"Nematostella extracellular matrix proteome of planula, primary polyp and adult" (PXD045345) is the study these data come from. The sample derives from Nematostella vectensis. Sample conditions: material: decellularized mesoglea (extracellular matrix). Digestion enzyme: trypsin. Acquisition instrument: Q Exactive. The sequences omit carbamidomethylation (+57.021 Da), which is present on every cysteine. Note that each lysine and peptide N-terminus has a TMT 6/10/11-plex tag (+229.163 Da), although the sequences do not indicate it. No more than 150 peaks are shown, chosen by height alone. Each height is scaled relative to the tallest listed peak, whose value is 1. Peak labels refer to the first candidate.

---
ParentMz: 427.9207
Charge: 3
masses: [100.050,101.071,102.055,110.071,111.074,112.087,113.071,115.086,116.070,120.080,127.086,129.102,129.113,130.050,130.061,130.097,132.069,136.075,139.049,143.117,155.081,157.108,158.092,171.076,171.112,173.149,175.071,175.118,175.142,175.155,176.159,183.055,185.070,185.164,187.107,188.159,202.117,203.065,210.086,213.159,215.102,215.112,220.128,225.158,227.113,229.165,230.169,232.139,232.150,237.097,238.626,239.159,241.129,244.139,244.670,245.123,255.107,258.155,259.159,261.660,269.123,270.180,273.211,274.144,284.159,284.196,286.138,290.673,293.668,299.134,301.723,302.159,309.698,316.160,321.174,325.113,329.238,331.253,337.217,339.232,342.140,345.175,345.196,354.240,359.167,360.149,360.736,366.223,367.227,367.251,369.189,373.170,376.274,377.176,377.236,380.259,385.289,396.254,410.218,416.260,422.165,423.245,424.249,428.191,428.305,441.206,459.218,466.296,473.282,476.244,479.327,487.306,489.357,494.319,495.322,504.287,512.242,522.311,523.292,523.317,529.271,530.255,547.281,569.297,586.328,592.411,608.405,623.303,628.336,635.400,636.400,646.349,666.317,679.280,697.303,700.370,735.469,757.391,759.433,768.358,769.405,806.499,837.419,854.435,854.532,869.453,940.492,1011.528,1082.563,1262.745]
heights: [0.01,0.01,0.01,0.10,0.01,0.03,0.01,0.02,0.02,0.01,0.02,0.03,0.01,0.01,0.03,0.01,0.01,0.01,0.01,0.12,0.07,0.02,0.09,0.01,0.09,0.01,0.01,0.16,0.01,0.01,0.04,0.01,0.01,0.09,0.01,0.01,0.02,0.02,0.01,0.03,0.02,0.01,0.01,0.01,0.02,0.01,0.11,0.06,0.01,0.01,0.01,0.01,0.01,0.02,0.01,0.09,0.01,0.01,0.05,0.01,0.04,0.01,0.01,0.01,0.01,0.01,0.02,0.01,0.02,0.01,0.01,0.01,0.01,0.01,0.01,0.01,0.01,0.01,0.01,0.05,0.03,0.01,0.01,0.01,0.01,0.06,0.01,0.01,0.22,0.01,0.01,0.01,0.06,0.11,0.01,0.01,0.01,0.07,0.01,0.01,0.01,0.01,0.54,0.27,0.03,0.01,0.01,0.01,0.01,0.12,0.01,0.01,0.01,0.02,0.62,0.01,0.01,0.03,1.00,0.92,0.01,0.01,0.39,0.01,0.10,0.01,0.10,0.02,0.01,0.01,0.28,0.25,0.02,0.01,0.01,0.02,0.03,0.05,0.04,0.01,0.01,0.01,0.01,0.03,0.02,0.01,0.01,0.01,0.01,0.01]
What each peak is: y1 (175.118); y3 (377.176); y4 (476.244); y4 2+ (238.626); y5 (547.281); y5 2+ (274.144); y6 (646.349); y7 (759.433); b1 (367.227); b2 (424.249); b3 (523.317); b4 (636.400); b5 (735.469); b6 (806.499); y1-H2O (157.108); y1-NH3 (158.092); y2-H2O (244.139); y2-NH3 (245.123); y3-H2O (359.167); y3-NH3 (360.149); y4-NH3 (459.218); y5-H2O (529.271); y5-NH3 (530.255); y6-H2O (628.336); b4-H2O 2+ (309.698); a1 (339.232); a2 (396.254); a3 (495.322); a4 (608.405); internal-VA-CO (143.117); internal-VA (171.112); internal-DS-CO (175.071); internal-VI-CO (185.164); internal-VD-CO (187.107); internal-DS (203.065); internal-VI (213.159); internal-VD (215.102); internal-GVI (270.180); internal-IVA (284.196); internal-AVD (286.138); internal-AVDS (373.170); H immonium (110.071); R-NH3 immonium (112.087); R immonium (129.113); intact tag (230.169); H immonium iso1 (111.074)
Interpretation: HGVIVAVDSR
Confidence in the match: 0.99
Alternative assignments: -
Matched intensity: 65% | Backbone bonds with an ion: 8 of 9 | Species: Nematostella vectensis | Observed mass: 1280.740 Da